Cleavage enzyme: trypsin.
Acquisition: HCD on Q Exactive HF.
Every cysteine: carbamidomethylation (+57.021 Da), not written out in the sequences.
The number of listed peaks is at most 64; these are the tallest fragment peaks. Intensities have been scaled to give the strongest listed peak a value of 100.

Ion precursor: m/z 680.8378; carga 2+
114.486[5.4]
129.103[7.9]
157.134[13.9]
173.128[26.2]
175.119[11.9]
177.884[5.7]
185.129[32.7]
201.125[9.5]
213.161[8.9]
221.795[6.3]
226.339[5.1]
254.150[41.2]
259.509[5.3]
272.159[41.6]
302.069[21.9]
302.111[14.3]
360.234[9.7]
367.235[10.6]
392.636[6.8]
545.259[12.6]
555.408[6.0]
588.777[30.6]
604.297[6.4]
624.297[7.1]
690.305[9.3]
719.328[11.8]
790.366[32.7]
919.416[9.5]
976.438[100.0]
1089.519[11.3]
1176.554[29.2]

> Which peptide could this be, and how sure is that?
LASIGEADEDGKR
Match probability: 0.99

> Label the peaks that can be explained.
175.12: y(1) | 360.23: y(3) | 604.30: y(5) | 719.33: y(6) | 790.37: y(7) | 919.42: y(8) | 976.44: y(9) | 1089.52: y(10) | 545.26: y(10)++ | 1176.55: y(11) | 588.78: y(11)++ | 624.30: y(12)++ | 185.13: b(2) | 272.16: b(3) | 254.15: b(3)-H2O | 367.24: b(4)-H2O | 157.13: a(2) | 173.13: int(SI-CO) | 201.13: int(SI)